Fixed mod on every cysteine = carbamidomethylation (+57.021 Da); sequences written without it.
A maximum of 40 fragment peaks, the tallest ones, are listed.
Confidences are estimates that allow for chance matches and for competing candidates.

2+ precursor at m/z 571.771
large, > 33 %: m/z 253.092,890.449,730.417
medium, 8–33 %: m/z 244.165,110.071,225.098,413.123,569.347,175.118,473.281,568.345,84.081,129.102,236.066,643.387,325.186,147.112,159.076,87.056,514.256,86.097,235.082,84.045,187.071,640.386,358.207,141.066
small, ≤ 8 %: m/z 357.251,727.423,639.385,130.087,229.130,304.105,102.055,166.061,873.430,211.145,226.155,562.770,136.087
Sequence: DHCSAVGAVAR
Certainty: 99%
Other contenders: n/a
Modified residues: only the fixed ones
Monoisotopic mass: 1141.5298 Da
Share of listed intensity explained: 60%
Backbone bonds with an ion: 6 of 10
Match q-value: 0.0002
Precursor neutral mass: 1141.527 Da
Residues the ladder does not order: A5-V6, G7-A10
Ion assignments: H immonium = 110.071, internal-SA-H2O = 141.066, internal-SA = 159.076, y_1 = 175.118, a_2 = 225.098, y_2-NH3 = 229.130, b_2-H2O = 235.082, b_2 = 253.092, b_3 = 413.123, y_5 = 473.281, y_10²⁺ = 514.256, p-H2O²⁺ = 562.770, y_7 = 643.387, y_8 = 730.417, y_9-NH3 = 873.430, y_9 = 890.449

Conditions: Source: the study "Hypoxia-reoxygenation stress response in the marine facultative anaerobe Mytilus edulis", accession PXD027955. The sample is from Mytilus edulis. Experimental condition: material: digestive gland mitochondria; extract: phosphoprotein enrichment; treatment: hypoxia-reoxygenation (10 min anoxia, 15 min reoxygenation). For digestion, trypsin was used. Measurements were performed with Q Exactive as the instrument.